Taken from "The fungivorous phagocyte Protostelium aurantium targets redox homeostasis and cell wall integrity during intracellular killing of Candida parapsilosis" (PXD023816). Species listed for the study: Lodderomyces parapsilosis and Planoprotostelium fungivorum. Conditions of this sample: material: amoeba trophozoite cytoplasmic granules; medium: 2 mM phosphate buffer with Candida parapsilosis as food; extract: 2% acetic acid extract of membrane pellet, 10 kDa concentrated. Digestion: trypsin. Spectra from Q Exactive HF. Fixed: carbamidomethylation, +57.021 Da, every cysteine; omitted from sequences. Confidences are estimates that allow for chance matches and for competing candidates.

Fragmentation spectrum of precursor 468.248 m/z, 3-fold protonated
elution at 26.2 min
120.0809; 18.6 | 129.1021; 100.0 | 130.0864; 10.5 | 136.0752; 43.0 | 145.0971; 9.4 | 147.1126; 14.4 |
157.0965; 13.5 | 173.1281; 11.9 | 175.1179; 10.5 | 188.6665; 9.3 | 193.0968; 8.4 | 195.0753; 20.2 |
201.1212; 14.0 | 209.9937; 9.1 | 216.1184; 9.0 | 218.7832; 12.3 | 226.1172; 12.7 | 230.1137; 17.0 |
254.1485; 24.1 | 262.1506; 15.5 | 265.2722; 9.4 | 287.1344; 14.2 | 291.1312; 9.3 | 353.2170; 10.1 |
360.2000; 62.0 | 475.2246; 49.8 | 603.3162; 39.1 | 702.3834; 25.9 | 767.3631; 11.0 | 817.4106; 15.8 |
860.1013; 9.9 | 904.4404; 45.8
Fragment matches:
175.1179,y1+
360.2000,y3+
475.2246,y4+
603.3162,y5+
702.3834,y6+
817.4106,y7+
904.4404,y8+
230.1137,b2+
287.1344,b3+
129.1021,int(GV-CO)
157.0965,int(GV)
173.1281,int(IS-CO)
201.1212,int(IS)
Match: TQGVISDVKDQGR (99%)
PTMs: none; Elemental formula: C57H99N19O22; Calculated mass: 1401.7212 Da